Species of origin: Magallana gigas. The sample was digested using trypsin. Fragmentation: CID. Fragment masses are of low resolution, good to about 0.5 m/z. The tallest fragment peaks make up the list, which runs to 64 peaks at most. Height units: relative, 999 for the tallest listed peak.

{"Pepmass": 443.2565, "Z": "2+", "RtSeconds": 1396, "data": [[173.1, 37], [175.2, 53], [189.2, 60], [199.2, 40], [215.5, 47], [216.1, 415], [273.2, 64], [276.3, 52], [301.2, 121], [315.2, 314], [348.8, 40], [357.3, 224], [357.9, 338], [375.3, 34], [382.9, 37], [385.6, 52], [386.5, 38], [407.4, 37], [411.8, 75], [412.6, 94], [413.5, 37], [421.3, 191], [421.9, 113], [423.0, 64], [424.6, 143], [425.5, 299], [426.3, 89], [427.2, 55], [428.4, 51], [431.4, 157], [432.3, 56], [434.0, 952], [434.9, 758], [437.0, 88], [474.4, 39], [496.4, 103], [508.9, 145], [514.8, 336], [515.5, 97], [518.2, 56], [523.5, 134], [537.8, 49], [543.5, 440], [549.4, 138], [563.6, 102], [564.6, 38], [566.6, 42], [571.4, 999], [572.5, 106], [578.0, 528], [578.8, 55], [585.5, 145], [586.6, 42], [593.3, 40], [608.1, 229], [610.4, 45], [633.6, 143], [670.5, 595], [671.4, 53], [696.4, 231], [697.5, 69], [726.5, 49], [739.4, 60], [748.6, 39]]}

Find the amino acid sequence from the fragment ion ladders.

Precursor m/z 443.2565 at 2+ works out to 884.498 Da neutral mass.

Beginning at water plus a proton (19.018), read the y ions from the C-terminus:
y2 276.3: +257.3 = a gap, perhaps A + W, or E + K/Q, or R + T
y3 375.3: +99.0 = V
y4 474.4: +99.1 = V
y5 571.4: +97.0 = P
y6 670.5: +99.1 = V
How far from the last y ion to MH+? 215.0 = a gap, perhaps K/Q + S, or N + T

From a start of one proton (1.007), the b ions read from the N-terminal end:
b2 216.1: +215.1 = a gap, perhaps K/Q + S, or N + T
b3 315.2: +99.1 = V
b? 610.4: +295.2 = an unread stretch
b? 739.4: +129.0 = E
Last b -> MH+ - H2O (whole peptide): 128.1 = K/Q

The steps fix <gap 215.1>VPVVE(K/Q), where a mass stands for residues that they leave open.

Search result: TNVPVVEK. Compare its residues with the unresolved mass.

TN weighs 215.091, for the gap of 215.1.
Its calculated mass is 884.497 Da, and the precursor gives 884.498.

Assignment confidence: 99%
Marked peaks: y5 = 571.4; precursor-H2O++ = 434.0; y6 = 670.5; b2 = 216.1; b3 = 315.2; y3-H2O = 357.3; y5 M+1 = 572.5; b7 = 739.4; y6 M+1 = 671.4; y2 = 276.3; b6 = 610.4; b2-NH3 = 199.2; y4 = 474.4; y3 = 375.3